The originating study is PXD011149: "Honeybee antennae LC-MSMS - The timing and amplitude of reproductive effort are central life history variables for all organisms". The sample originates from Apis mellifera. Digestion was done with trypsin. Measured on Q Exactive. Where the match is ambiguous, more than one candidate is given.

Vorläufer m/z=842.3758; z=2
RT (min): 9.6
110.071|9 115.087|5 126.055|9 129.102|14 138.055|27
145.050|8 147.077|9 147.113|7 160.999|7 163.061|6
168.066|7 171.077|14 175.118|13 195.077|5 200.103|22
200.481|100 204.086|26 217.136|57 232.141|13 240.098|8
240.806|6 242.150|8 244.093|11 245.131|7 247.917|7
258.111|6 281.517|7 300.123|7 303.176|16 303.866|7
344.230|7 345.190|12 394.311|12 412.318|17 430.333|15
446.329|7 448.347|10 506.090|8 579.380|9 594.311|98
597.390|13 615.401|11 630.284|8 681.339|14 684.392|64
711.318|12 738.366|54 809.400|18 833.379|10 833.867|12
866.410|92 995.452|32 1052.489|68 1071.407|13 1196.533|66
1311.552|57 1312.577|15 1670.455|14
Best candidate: MLQDGSGEGAGSPGHAGR, probability 99%
Modifications: none
Elemental formula: C66H106N24O26S
Matched intensity: 56%
Bonds covered: 13 of 17
Protein match: J domain-containing protein isoform X1 (LOC408863, A0A7M7L974)
Residues: 114-131
Observed mass: 1682.737 Da
Stretches of unproven order: M1-L2, G5-S6, P13-H15
Peak assignments:
110.071,imm. H
175.118,y1
217.136,a2
232.141,y2
242.150,internal LQ
244.093,internal QD
245.131,b2
303.176,y3
345.190,a3
594.311,y6
681.339,y7
711.318,y16-H2O++
738.366,y8
809.400,y9
833.379,prec-H2O++
833.867,prec-NH3++
866.410,y10
995.452,y11
1052.489,y12
1196.533,y14
1311.552,y15